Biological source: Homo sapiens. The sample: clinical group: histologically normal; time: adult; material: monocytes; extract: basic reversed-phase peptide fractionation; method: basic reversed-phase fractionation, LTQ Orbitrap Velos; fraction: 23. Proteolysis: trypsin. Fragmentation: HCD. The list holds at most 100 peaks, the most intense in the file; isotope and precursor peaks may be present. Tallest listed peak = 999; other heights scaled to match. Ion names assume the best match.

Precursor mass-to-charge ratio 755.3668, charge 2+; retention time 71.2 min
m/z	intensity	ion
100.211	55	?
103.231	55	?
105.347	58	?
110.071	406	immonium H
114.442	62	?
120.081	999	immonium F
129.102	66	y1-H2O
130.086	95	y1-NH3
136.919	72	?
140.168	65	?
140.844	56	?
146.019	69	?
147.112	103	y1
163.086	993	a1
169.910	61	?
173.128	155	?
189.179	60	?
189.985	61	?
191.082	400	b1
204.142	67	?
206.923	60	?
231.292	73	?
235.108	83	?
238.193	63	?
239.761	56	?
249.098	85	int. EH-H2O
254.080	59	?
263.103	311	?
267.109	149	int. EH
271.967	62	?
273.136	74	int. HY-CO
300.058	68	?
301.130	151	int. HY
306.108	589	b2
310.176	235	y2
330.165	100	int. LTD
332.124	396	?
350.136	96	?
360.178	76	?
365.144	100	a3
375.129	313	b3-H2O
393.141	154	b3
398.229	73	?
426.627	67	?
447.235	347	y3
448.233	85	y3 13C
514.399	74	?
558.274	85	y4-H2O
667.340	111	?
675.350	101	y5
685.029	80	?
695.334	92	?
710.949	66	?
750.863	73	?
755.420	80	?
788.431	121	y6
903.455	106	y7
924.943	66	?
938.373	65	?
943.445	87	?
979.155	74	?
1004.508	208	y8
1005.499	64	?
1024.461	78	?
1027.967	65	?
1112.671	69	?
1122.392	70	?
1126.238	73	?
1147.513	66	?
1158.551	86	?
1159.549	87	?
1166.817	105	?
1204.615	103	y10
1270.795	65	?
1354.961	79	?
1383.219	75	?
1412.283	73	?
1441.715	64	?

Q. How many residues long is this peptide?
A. It contains 12 residues.

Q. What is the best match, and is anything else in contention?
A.
1. [Carbamyl]-FDSLTDLVEHYK (high)

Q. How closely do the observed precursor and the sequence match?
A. The calculated m/z is 755.3646, so the error is +2.9 ppm.

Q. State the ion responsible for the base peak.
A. The ion immonium F gives the peak at m/z 120.081; it corresponds to the immonium ion of phenylalanine.